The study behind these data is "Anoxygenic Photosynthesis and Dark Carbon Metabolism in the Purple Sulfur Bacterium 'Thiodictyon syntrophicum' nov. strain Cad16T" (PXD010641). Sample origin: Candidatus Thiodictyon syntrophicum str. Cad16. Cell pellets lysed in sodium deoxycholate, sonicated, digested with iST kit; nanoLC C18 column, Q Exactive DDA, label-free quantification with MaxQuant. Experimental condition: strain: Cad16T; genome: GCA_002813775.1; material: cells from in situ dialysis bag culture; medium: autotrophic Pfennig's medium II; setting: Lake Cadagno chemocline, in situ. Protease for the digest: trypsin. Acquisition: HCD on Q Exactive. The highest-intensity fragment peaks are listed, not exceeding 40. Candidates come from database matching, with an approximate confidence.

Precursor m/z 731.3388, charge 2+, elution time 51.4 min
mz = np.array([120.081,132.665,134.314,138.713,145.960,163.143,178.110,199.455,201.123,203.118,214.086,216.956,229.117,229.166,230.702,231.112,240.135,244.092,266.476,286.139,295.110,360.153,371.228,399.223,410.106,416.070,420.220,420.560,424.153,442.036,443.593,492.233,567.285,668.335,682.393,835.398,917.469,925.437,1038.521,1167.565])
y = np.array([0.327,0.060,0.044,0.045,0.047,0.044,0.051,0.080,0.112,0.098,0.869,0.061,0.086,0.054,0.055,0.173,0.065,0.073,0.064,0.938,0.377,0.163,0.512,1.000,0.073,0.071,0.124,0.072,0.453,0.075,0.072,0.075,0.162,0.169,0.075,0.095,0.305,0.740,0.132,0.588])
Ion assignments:
120.081: Imm-F
231.112: b2-CH4SO
295.110: b2
360.153: b3-CH4SO
420.220: y4
424.153: b3
567.285: y5
668.335: y6
925.437: y8
1038.521: y9
1167.565: y10
Hits:
  FM(+15.99)ELQETFGSRT | very high
PTMs: oxidation on M2
Calculated mass: 1460.6606 Da
Intensity explained: 39%
Bond coverage: 6 of 11
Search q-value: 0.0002
From protein: YdbS-like PH domain-containing protein (THSYN_14875, A0A2K8U972)
Residues: 129-140
Protein's organism: Candidatus Thiodictyon
Residues the ladder does not order: F1-M2, Q5-E6, G9-T12